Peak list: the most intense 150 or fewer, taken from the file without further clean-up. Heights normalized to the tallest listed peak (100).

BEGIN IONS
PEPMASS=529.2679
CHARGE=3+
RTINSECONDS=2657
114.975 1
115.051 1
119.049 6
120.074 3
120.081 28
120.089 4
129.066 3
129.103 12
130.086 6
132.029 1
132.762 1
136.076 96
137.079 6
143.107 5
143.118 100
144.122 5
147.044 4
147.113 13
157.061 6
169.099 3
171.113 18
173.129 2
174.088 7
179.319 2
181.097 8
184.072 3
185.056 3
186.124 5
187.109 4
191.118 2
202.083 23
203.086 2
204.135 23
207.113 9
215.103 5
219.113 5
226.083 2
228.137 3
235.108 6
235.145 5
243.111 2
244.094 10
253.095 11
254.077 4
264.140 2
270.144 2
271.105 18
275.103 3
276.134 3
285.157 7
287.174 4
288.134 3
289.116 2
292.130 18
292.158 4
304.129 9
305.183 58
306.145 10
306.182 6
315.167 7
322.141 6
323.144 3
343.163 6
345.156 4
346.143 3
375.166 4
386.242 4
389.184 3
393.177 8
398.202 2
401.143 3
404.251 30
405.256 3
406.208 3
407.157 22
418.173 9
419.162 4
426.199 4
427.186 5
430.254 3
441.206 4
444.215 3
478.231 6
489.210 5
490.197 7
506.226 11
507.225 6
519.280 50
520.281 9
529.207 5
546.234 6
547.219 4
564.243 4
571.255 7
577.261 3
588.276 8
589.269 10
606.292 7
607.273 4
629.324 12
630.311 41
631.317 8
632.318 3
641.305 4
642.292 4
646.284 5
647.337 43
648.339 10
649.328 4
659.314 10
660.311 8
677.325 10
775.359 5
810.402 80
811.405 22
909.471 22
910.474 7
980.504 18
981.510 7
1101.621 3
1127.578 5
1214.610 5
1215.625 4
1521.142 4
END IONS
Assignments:
147.113  y1
204.135  y2
305.183  y3
404.251  y4
519.280  y5
647.337  y6
810.402  y7
909.471  y8
980.504  y9
1127.578  y10
1214.610  y11
171.113  b2
285.157  b3
606.292  b6
677.325  b7
129.103  y1-H2O
130.086  y1-NH3
186.124  y2-H2O
187.109  y2-NH3
287.174  y3-H2O
386.242  y4-H2O
629.324  y6-H2O
630.311  y6-NH3
315.167  y6-H2O²⁺
441.206  b5-H2O
588.276  b6-H2O
589.269  b6-NH3
659.314  b7-H2O
143.118  a2
649.328  a7
174.088  internal-NS-CO
184.072  internal-NS-H2O
191.118  internal-FA-CO
202.083  internal-NS
207.113  internal-SF-CO
215.103  internal-DV
219.113  internal-FA
228.137  internal-IN
235.108  internal-SF
244.094  internal-QD
271.105  internal-NSS-H2O
288.134  internal-SFA-H2O
289.116  internal-NSS
292.130  internal-YQ
304.129  internal-SSF-H2O
306.145  internal-SFA
322.141  internal-SSF
343.163  internal-QDV
393.177  internal-SSFA
407.157  internal-YQD
506.226  internal-VYQD
120.081  imm(F)
136.076  imm(Y)
137.079  imm(Y) iso1
144.122  a2 iso1
203.086  internal-NS iso1
405.256  y4 iso1
507.225  internal-VYQD iso1
520.281  y5 iso1
631.317  y6-NH3 iso1
632.318  y6-NH3 iso2
648.339  y6 iso1
811.405  y7 iso1
910.474  y8 iso1
981.510  y9 iso1
Hits:
- GINSSFAVYQDVTGK [very high]
Chemical formula: C70H108N18O24
Calculated mass: 1584.7784 Da
Explained intensity: 81%
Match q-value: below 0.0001
Source protein: Ketol-acid reductoisomerase, mitochondrial (FUG_LOCUS35183, A0A4E9E472)
Protein positions: 235-249

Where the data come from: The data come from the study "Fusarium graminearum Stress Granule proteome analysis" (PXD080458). Sampled organism(s): Fusarium graminearum. Stress granule-enriched fraction separated by SDS-PAGE; bands excised and trypsin digested; EASY-nLC-1000 with PepMap C18, 90 min gradient; Q Exactive, positive mode, data-dependent top-10 HCD. Experimental condition: extract: stress granule-enriched fraction. Protease used: trypsin. Run on Q Exactive.